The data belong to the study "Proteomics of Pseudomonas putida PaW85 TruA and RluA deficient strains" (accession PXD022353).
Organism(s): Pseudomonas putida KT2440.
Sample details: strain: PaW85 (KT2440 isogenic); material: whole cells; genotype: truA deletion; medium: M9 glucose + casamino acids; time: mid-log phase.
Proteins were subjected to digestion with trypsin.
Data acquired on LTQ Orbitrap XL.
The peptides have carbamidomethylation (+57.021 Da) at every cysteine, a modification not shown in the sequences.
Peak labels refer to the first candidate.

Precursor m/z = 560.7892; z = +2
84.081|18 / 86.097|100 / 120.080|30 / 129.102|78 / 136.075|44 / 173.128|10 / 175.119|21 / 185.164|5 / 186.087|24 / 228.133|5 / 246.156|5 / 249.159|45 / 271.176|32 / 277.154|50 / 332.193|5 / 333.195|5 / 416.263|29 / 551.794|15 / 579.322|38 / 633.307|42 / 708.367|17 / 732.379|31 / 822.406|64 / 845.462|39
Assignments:
175.119,y1
246.156,y2
416.263,y4
579.322,y5
708.367,y6
822.406,y7
186.087,b3
228.133,internal LN
86.097,immonium L/I
136.075,immonium Y
Potential peptides:
1) AGGLNEYGIAR - 0.99
Modifications: none
Chemical formula: C48H77N15O16
Calculated mass: 1119.5673 Da
Matched intensity: 46%
Taxon: Pseudomonas putida